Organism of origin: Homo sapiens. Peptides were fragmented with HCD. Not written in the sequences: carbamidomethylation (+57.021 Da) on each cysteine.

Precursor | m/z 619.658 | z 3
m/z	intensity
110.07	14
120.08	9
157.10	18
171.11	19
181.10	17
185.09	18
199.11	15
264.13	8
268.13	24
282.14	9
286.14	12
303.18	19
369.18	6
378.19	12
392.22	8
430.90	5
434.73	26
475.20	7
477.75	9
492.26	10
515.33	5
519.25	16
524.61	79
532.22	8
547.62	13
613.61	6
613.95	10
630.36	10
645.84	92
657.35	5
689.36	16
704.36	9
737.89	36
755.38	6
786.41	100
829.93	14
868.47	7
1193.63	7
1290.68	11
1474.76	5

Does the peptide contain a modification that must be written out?
No, none.

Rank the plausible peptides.
PTSPPSPPLDLHVTDAGR
Chance of being right: 99%

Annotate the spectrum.
imm(H) at 110.07, internal SP-CO at 157.10, a2 at 171.11, b2-H2O at 181.10, internal SP at 185.09, b2 at 199.11, internal SPP-H2O at 264.13, b3-H2O at 268.13, internal SPP at 282.14, b3 at 286.14, y3 at 303.18, internal SPPS at 369.18, y7^2 at 378.19, y8^2 at 434.73, y5 at 519.25, y15^3 at 524.61, y12^2 at 645.84, y13^2 at 689.36, y14^2 at 737.89, y7 at 755.38, y15^2 at 786.41, y16^2 at 829.93, y8 at 868.47, y11 at 1193.63, y12 at 1290.68, y14 at 1474.76